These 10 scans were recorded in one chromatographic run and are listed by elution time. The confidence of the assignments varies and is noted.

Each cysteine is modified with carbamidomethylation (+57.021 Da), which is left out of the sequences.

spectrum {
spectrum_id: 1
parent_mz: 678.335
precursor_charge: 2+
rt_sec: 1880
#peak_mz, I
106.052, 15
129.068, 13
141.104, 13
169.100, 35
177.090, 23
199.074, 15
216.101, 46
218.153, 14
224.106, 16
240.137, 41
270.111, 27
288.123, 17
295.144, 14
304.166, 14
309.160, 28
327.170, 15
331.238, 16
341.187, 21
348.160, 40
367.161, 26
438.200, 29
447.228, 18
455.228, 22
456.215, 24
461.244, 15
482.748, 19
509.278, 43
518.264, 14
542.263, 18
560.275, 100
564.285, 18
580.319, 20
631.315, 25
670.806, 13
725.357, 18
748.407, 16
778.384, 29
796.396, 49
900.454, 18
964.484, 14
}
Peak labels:
- y1, 106.052
- int. GA, 129.068
- int. AP-28, 141.104
- int. AP, 169.100
- y2, 177.090
- b2-18, 199.074
- y3-18, 216.101
- int. APA, 240.137
- b3-18, 270.111
- b3, 288.123
- int. SAPA, 327.170
- int. APTA, 341.187
- b5-18, 438.200
- int. PAASGA, 455.228
- b5, 456.215
- int. PAPTAA, 509.278
- y7-18, 542.263
- y7, 560.275
- y8, 631.315
- b8, 725.357
- b9-18, 778.384
- b9, 796.396
- y11, 900.454
- b11, 964.484
Peptide candidates:
#1 ESAPAPTAAPAASGAS | 90%

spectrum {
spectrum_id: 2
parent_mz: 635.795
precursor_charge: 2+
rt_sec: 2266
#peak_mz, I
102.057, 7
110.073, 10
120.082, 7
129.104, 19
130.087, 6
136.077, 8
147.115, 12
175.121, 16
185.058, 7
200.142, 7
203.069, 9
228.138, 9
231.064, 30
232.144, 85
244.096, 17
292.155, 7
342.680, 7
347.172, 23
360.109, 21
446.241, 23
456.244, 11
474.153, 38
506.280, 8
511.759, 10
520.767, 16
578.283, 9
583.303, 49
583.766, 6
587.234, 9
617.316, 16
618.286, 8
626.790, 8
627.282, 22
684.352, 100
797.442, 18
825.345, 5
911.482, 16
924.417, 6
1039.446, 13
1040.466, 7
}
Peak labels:
- Imm-E, 102.057
- Imm-H, 110.073
- y1, 175.121
- int. NI-28, 200.142
- a2, 203.069
- int. NI, 228.138
- b2, 231.064
- y2, 232.144
- int. EN, 244.096
- y5^2+, 292.155
- y6^2+, 342.680
- y3, 347.172
- b3, 360.109
- y4, 446.241
- y8^2+, 456.244
- b4, 474.153
- y9-18^2+, 511.759
- y9^2+, 520.767
- y10^2+, 578.283
- y5, 583.303
- b5, 587.234
- prec-18^2+, 626.790
- prec-17^2+, 627.282
- y6, 684.352
- y7, 797.442
- b7, 825.345
- y8, 911.482
- b8, 924.417
- b9, 1039.446
Peptide candidates:
#1 DDENITHVDGR | 99%

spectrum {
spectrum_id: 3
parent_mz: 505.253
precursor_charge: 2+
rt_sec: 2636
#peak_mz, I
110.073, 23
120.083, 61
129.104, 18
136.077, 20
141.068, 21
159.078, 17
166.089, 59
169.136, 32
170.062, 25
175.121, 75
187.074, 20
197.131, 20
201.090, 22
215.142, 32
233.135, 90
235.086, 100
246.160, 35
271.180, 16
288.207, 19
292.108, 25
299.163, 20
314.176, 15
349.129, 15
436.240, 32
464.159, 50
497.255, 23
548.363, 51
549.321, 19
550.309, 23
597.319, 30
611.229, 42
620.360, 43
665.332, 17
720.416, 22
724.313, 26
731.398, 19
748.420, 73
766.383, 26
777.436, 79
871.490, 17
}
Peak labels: none made
Peptide candidates: unassigned

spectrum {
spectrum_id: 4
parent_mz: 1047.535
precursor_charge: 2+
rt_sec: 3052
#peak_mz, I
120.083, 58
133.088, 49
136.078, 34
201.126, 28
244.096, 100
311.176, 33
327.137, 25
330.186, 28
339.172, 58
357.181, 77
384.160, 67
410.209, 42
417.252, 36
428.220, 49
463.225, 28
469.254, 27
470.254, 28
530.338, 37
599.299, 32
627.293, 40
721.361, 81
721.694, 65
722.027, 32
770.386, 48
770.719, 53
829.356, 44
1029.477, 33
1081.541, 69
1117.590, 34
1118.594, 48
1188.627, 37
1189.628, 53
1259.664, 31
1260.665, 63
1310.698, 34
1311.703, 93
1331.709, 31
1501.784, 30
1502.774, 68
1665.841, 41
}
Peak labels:
- Imm-Y, 136.078
- y2-17, 201.126
- b2, 244.096
- b3-18, 339.172
- b3, 357.181
- b4-18, 410.209
- y4, 417.252
- b4, 428.220
- y5, 530.338
- y10, 1117.590
- y10 13C, 1118.594
- y11, 1188.627
- y11 13C, 1189.628
- y12, 1259.664
- y12 13C, 1260.665
- y15, 1501.784
- y15 13C, 1502.774
Peptide candidates:
#1 ENIAYGNAAASEEEIIQAAK isolated at M+2 | 75%
#2 ENIAYGN[Deamidated]AAASEEEIIQAAK isolated at M+1 | 10%
Either deamidation, or the instrument picked a heavier isotope.

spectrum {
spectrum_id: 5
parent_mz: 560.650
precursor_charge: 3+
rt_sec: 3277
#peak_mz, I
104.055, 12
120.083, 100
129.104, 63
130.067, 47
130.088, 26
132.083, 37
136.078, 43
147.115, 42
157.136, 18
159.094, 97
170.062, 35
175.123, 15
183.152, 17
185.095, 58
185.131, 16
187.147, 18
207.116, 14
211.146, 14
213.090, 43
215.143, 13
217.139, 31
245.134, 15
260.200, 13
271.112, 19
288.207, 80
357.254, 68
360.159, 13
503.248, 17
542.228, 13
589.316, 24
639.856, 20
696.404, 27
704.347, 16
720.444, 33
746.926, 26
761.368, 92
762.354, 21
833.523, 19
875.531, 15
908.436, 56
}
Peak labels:
- y1-18, 129.104
- y1-17, 130.088
- Imm-Y, 136.078
- y1, 147.115
- Imm-W, 159.094
- y2, 260.200
- y3, 357.254
- y11^2+, 639.856
- y12^2+, 696.404
- y6, 720.444
- y13^2+, 746.926
- y7, 833.523
Peptide candidates:
#1 WTLDSDKLSYLPIK isolated at M+1 | 99%

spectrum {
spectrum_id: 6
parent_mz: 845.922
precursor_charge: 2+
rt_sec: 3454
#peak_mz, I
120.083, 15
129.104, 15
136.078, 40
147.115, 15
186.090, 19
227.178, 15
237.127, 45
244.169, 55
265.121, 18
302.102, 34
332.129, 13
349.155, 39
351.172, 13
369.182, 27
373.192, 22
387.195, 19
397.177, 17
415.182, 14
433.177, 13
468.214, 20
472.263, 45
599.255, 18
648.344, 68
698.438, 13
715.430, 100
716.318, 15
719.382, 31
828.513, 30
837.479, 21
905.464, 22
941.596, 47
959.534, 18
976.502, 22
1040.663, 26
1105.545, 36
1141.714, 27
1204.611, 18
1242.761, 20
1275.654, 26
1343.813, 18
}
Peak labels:
- Imm-F, 120.083
- y1-18, 129.104
- y1, 147.115
- b3, 302.102
- y4-17, 387.195
- b4-18, 397.177
- b5-18, 468.214
- y6, 648.344
- y7, 719.382
- y8, 905.464
- y9, 976.502
- y10, 1105.545
- y11, 1204.611
- y12, 1275.654
Peptide candidates:
#1 EDGIAVEAWAPFAEGK isolated at M+1 | 99%

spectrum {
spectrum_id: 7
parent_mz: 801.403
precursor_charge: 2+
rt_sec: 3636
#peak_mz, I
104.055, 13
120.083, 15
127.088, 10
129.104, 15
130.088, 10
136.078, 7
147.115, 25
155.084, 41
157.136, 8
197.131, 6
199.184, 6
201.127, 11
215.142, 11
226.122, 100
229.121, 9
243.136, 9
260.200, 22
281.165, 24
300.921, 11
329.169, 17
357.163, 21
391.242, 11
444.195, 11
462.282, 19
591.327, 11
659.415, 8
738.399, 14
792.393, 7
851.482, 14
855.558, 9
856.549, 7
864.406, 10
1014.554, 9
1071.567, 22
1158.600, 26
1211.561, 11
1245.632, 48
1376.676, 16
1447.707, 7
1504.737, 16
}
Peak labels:
- Imm-M, 104.055
- Imm-F, 120.083
- a2, 127.088
- y1-18, 129.104
- y1-17, 130.088
- Imm-Y, 136.078
- y1, 147.115
- b2, 155.084
- b3, 226.122
- y2, 260.200
- a4, 329.169
- b4, 357.163
- y3, 391.242
- b5, 444.195
- y4, 462.282
- y5, 591.327
- y6, 738.399
- prec-18^2+, 792.393
- y7, 851.482
- b9, 864.406
- y8, 1014.554
- y9, 1071.567
- y10, 1158.600
- b12, 1211.561
- y11, 1245.632
- y12, 1376.676
- y13, 1447.707
- y14, 1504.737
Peptide candidates:
#1 PGAMSSGYLFEAMLK | 99%

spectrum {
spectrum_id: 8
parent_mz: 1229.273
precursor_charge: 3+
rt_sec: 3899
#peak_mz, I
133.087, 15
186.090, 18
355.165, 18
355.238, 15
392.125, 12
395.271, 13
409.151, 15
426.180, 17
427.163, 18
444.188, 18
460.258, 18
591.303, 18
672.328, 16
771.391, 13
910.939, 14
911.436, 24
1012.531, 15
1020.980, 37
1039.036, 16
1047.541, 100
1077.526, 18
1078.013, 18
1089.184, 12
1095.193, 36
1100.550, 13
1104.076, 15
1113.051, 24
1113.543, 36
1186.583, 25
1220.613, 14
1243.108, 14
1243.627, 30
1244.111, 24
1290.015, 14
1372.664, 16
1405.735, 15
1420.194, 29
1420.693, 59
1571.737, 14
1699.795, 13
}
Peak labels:
- b2, 186.090
- b5-18, 426.180
- b5-17, 427.163
- b5, 444.188
- b9, 911.436
- y11, 1243.627
- y12, 1372.664
Peptide candidates:
#1 GQGSNPEQLFALGYSACFNSALEHIM[Oxidation]GQ[Deamidated]QKISGK isolated at M+1 | 10%
#2 GQGSNPEQLFALGYSACFNSALEHIM[Oxidation]GQQ[Deamidated]KISGK isolated at M+1 | 10%
#3 GQGSNPEQLFALGYSACFNSALEHIM[Oxidation]GQQKISGK isolated at M+2 | 5%
#4 GQGSNPEQLFALGYSACFN[Deamidated]SALEHIM[Oxidation]GQQKISGK isolated at M+1 | 5%
#5 none of these | 70%
Either deamidation, or the instrument picked a heavier isotope.

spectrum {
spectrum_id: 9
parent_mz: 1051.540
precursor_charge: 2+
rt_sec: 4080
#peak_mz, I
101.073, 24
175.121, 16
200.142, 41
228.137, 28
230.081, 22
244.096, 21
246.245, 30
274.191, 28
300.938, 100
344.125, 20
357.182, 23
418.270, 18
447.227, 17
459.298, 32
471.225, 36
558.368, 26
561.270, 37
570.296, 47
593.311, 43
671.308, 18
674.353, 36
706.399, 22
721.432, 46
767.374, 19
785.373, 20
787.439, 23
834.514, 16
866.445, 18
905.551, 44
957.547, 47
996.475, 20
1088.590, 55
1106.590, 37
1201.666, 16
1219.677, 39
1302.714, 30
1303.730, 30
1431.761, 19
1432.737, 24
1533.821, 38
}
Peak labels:
- Imm-Q, 101.073
- y2-18, 200.142
- int. GGN[Deamidated], 230.081
- int. GN[Deamidated]A, 244.096
- int. NGGN[Deamidated], 344.125
- int. ENL, 357.182
- y5, 447.227
- y6, 561.270
- b6, 671.308
- y7, 674.353
- y8, 787.439
- y10, 957.547
- b9-18, 996.475
- y11, 1088.590
- y12, 1201.666
- y13, 1302.714
- y14, 1431.761
Peptide candidates:
#1 ADQENLETIMGLIINGGN[Deamidated]AK | 65%
#2 ADQENLETIMGLIIN[Deamidated]GGNAK | 15%
#3 none of these | 20%
The fragments leave the site open.

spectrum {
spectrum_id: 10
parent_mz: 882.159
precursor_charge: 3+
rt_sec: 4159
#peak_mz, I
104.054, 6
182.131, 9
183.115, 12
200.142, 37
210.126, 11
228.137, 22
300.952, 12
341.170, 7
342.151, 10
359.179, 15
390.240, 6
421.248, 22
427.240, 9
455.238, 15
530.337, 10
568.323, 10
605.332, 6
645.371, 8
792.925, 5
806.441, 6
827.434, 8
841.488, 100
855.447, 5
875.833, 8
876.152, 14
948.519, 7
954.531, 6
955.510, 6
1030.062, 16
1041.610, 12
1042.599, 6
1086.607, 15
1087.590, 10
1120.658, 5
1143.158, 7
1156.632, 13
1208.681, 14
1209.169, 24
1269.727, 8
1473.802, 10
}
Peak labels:
- Imm-M, 104.054
- a2, 200.142
- b2-18, 210.126
- b2, 228.137
- b3-18, 341.170
- b3-17, 342.151
- b3, 359.179
- y7^2+, 421.248
- b4-17, 455.238
- y4, 530.337
- b5-17, 568.323
- b11-18^2+, 605.332
- y5, 645.371
- b14-18^2+, 792.925
- y7, 841.488
- prec-18^3+, 875.833
- prec-17^3+, 876.152
- y17^2+, 948.519
- y18^2+, 1030.062
- y9, 1041.610
- y19^2+, 1086.607
- y20^2+, 1143.158
- y10, 1156.632
- y21^2+, 1208.681
- y11, 1269.727
- y13, 1473.802
Peptide candidates:
#1 QVMILYALTHGFLDSIPVDEILR isolated at M+1 | 99%

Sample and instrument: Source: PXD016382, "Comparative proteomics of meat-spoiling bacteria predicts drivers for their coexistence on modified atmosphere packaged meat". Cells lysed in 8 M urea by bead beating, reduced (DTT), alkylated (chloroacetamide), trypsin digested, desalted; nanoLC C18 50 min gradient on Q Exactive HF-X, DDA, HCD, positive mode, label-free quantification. The digesting enzyme was trypsin. Spectra were recorded on Q Exactive HF-X using HCD fragmentation.